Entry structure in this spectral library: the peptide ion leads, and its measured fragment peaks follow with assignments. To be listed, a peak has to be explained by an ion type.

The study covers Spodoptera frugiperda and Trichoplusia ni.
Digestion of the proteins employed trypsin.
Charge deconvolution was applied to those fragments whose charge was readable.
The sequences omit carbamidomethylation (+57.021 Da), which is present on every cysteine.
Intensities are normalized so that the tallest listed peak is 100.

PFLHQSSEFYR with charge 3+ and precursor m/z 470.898
- 110.071=100 <H immonium>
- 120.081=71 <F immonium>
- 136.076=23 <Y immonium>
- 158.092=12 <y1-NH3>
- 175.119=46 <y1>
- 217.133=30 <a2>
- 223.155=13 <internal LH-CO>
- 245.128=20 <b2>
- 251.150=24 <internal LH>
- 266.124=17 <internal HQ>
- 321.155=13 <y2-NH3>
- 338.181=14 <y2>
- 358.212=8 <b3>
- 398.218=16 <internal FLH>
- 467.276=8 <a4>
- 485.251=30 <y3>
- 495.273=8 <b4>
- 595.331=6 <a5>
- 596.280=7 <y4-H2O>
- 614.292=14 <y4>
- 623.329=10 <b5>
- 701.324=26 <y5>
- 770.341=6 <y6-H2O>
- 788.355=49 <y6>
- 898.403=15 <y7-H2O>
- 899.389=17 <y7-NH3>
- 916.414=36 <y7>
- 1053.471=29 <y8>
Assignment confidence: 99%

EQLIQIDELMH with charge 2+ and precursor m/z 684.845
- 110.072=38 <H immonium>
- 156.077=100 <y1>
- 199.180=19 <internal LI-CO>
- 214.155=10 <internal QL-CO>
- 225.123=6 <internal EL-H2O>
- 227.175=7 <internal LI>
- 229.118=6 <internal ID>
- 240.098=84 <b2-H2O>
- 241.082=15 <b2-NH3>
- 242.150=21 <internal QL>
- 243.132=5 <internal EL>
- 245.076=21 <internal DE>
- 258.108=82 <b2>
- 269.106=10 <y2-H2O>
- 287.117=44 <y2>
- 340.149=7 <internal IDE-H2O>
- 353.182=62 <b3-H2O>
- 355.233=11 <internal QLI>
- 358.160=31 <internal IDE>
- 371.192=29 <b3>
- 400.201=13 <y3>
- 466.265=6 <b4-H2O>
- 471.246=13 <internal IDEL>
- 486.220=14 <internal QIDE>
- 489.202=5 <internal DELM>
- 511.233=6 <y4-H2O>
- 529.244=10 <y4>
- 644.270=20 <y5>
- 757.354=18 <y6>
- 867.401=7 <y7-H2O>
- 868.388=28 <y7-NH3>
- 885.412=11 <y7>
- 998.495=11 <y8>
- 1111.581=6 <y9>
Assignment confidence: 99%

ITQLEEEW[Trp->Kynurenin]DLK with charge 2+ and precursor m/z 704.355
- 129.103=99 <y1-H2O>
- 130.087=59 <y1-NH3>
- 147.113=100 <y1>
- 187.144=77 <a2>
- 197.129=80 <b2-H2O>
- 215.139=71 <b2>
- 260.197=64 <y2>
- 315.202=18 <a3>
- 325.187=47 <b3-H2O>
- 326.168=20 <b3-NH3>
- 343.198=23 <b3>
- 375.224=41 <y3>
- 565.298=28 <y4>
- 588.286=22 <y9-H2O++>
- 694.345=46 <y5>
- 823.384=52 <y6>
- 934.414=29 <y7-H2O>
- 952.429=80 <y7>
- 1065.511=91 <y8>
- 1176.545=39 <y9-NH3>
Assignment confidence: 90%